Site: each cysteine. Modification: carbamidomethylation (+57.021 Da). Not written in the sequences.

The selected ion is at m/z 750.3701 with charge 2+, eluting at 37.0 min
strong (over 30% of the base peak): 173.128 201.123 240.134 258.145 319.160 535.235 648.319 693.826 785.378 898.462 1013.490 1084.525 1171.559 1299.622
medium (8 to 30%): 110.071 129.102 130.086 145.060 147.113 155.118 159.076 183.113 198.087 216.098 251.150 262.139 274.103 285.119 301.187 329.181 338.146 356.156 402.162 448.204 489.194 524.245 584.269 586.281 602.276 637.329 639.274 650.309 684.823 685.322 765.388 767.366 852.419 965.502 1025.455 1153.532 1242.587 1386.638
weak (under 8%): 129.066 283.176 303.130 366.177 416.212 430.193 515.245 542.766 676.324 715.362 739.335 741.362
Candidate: LSGASADIHLSEGDK
How sure: 99%
Chemical formula: C62H102N18O25 | Monoisotopic mass: 1498.7264 Da | Precursor error: -0.5 ppm | Intensity explained: 88% | Bonds covered: 14 of 14 | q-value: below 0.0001 | Taxon: Dicentrarchus labrax | Measured neutral mass: 1498.726 Da | Residues the ladder does not order: none
Peak identities:
110.071,immonium H
129.066,internal-GA
129.102,y1-H2O
130.086,y1-NH3
145.060,internal-SG
147.113,y1
159.076,internal-AS
173.128,a2
183.113,b2-H2O
198.087,internal-SGA-H2O
201.123,b2
216.098,internal-SGA
240.134,b3-H2O
251.150,internal-IH
258.145,b3
262.139,y2
274.103,internal-SAD
301.187,a4
303.130,internal-SGAS
319.160,y3
329.181,b4
366.177,internal-DIH
416.212,b5
430.193,y4-H2O
448.204,y4
535.235,y5
542.766,y10^2
584.269,b7-H2O
586.281,y11^2
602.276,b7
648.319,y6
650.309,y13^2
684.823,y14-H2O^2
685.322,y14-H2O^2 M+1
693.826,y14^2
715.362,b8
741.362,prec-H2O^2
767.366,y7-H2O
785.378,y7
852.419,b9
898.462,y8
965.502,b10
1013.490,y9
1084.525,y10
1171.559,y11
1242.587,y12
1299.622,y13
1386.638,y14

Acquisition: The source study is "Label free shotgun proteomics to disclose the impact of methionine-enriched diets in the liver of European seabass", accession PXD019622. The material is from Dicentrarchus labrax. Conditions of this sample: material: liver; time: 85 days of feeding. The proteins underwent trypsin digestion. The mass spectrometer used for acquisition was Q Exactive.